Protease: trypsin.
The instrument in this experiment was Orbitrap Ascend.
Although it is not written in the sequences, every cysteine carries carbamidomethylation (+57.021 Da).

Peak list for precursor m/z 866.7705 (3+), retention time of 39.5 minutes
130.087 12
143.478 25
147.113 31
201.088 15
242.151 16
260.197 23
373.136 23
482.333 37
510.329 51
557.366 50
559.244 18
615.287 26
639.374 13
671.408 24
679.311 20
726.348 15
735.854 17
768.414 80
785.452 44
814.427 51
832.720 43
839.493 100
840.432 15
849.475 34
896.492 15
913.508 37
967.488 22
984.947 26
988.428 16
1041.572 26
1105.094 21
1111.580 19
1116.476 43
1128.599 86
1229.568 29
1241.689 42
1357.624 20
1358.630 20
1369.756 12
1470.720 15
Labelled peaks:
147.113  y1 +K
260.197  y2 +I
557.366  y5 +PSL
671.408  y6 +N
785.452  y7 +N
913.508  y8 +Q
1041.572  y9 +Q
1128.599  y10 +S
1241.689  y11 +L
1369.756  y12 +Q
988.428  b9
1116.476  b10 +Q
1229.568  b11 +L
615.287  b11++
1357.624  b12 +Q
679.311  b12++
1470.720  b13 +L
735.854  b13++
130.087  y1-NH3
768.414  y7-NH3
896.492  y8-NH3
1111.580  y10-NH3
373.136  b4-H2O
242.151  QL internal
1358.630  b12 13C
Peptide: SDSTPNKEEQLQLSQQNNPSLIK
Certainty: almost certain
Formula: C108H180N32O42
Monoisotopic mass: 2597.2933 Da
Intensity explained: 61%
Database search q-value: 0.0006